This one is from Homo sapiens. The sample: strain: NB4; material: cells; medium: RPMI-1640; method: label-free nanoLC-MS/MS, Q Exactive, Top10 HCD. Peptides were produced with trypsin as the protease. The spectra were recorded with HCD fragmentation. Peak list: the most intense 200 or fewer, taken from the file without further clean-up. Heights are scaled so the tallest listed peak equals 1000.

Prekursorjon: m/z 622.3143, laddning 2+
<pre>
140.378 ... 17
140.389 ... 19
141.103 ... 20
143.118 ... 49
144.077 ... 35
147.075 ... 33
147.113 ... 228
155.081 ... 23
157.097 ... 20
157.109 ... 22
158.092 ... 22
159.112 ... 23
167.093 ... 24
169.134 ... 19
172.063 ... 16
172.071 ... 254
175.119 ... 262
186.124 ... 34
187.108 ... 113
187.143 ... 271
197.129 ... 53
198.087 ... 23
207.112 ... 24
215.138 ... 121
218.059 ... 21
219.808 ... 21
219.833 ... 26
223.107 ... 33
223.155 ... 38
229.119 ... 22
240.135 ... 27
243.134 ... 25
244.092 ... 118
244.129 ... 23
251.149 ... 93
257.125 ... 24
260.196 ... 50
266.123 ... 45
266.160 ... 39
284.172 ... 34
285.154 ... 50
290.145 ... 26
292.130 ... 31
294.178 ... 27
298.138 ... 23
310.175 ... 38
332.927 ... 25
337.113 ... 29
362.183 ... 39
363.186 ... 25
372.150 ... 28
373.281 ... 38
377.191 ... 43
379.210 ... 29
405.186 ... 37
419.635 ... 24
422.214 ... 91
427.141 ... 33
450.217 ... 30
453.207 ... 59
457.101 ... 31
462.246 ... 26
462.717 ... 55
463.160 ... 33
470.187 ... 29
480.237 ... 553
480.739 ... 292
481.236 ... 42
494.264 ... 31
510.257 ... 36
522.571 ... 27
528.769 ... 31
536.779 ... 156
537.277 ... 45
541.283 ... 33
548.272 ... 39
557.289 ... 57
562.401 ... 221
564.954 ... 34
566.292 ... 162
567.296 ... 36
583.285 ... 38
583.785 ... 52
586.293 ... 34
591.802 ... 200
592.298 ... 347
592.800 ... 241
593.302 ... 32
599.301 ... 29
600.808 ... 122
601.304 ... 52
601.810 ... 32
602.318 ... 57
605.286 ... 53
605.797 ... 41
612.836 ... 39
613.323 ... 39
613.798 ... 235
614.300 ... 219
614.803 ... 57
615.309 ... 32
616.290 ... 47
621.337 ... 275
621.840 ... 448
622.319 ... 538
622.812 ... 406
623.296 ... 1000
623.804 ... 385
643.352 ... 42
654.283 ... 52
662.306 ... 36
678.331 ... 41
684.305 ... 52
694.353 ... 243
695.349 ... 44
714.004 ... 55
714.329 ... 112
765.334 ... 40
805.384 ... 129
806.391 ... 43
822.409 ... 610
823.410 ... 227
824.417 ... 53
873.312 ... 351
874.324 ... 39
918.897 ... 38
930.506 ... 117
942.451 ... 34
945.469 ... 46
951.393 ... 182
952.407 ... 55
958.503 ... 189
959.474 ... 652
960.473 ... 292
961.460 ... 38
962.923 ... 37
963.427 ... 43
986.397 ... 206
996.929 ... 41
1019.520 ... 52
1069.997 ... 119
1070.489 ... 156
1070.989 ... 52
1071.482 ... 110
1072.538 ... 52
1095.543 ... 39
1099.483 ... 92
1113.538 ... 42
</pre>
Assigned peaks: 175.119 y1 +R, 290.145 y2 +D, 453.207 y3 +Y, 566.292 y4 +L, 694.353 y5 +Q, 822.409 y6 +Q, 959.474 y7 +H, 480.237 y7^2+, 536.779 y8^2+ +I, 172.071 b1 +[Carbamyl]-Q, 285.154 b2 +I, 422.214 b3 +H, 678.331 b5 +QQ, 157.109 y1-H2O, 158.092 y1-NH3, 805.384 y6-NH3, 405.186 b3-NH3, 144.077 a1, 613.798 precursor-NH3^2+, 379.210 internal-IHQ, 480.739 y7^2+ M+1, 481.236 y7^2+ M+2, 537.277 y8^2+ M+1, 567.296 y4 M+1, 614.300 precursor-NH3^2+ M+1, 614.803 precursor-NH3^2+ M+2, 615.309 precursor-NH3^2+ M+3, 806.391 y6-NH3 M+1, 823.410 y6 M+1, 824.417 y6 M+2, 960.473 y7 M+1
Possible peptides:
1) [Carbamyl]-QIHQQLYDR: 0.99
Mods: carbamylation on the N-terminus; Molecular formula: C53H82N18O17; Monoisotopic mass: 1242.6105 Da; Error: +2.8 ppm; Intensity explained: 33%; Backbone bonds with an ion: 8 of 8; Protein match: Tubulin-specific chaperone D (TBCD, Q9BTW9); Residues: 657-665; Order not fixed by the main ion series: none